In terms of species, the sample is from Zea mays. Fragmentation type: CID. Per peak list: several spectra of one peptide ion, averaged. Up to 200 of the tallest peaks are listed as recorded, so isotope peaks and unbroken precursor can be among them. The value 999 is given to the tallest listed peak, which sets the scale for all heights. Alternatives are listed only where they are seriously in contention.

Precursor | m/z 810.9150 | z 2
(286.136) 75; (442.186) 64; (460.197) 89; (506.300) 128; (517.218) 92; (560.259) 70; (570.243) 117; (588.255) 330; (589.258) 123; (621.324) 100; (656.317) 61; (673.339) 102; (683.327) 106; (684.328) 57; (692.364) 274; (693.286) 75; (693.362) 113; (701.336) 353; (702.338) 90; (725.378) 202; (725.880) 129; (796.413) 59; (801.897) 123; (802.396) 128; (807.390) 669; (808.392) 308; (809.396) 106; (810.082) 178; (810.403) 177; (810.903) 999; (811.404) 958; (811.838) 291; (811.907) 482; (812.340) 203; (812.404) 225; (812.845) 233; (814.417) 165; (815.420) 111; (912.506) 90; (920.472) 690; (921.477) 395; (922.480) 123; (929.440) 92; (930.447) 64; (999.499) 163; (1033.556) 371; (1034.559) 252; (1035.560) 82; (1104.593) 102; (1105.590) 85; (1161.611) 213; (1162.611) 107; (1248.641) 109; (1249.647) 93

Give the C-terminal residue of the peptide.
That is arginine (R).

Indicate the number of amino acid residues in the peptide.
16 amino acid residues.

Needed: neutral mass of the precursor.
1619.815 Da = 2 × (m/z − 1.00728).

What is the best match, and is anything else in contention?
LGDSSGALLDADFALR (very high)

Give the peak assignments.
b3 at 286.136, b5-H2O at 442.186, b5 at 460.197, y4 at 506.300, b6 at 517.218, a7 at 560.259, b7-H2O at 570.243, b7 at 588.255, b7 isotope at 589.258, y5 at 621.324, a8 at 673.339, b8-H2O at 683.327, b8-H2O isotope at 684.328, y6 at 692.364, y6 isotope at 693.362, b8 at 701.336, b8 isotope at 702.338, b9-H2O at 796.413, p-H2O++ at 801.897, p-H2O++ isotope at 802.396, y7 at 807.390, y7 isotope at 808.392, y7 2nd isotope at 809.396, p++ at 810.903, p++ isotope at 811.404, p++ 2nd isotope at 811.907, p++ 3rd isotope at 812.404, b9 at 814.417, b9 isotope at 815.420, y8 at 920.472, y8 isotope at 921.477, y8 2nd isotope at 922.480, b10 at 929.440, b10 isotope at 930.447, y9 at 1033.556, y9 isotope at 1034.559, y9 2nd isotope at 1035.560, y10 at 1104.593, y10 isotope at 1105.590, y11 at 1161.611, y11 isotope at 1162.611, y12 at 1248.641, y12 isotope at 1249.647

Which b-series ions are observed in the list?
b3, b5, b6, b7, b8, b9 and b10.

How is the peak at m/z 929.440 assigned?
m/z 929.440: b10, the first 10 residues (LGDSSGALLD), charge 1+.

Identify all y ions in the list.
y4, y5, y6, y7, y8, y9, y10, y11 and y12.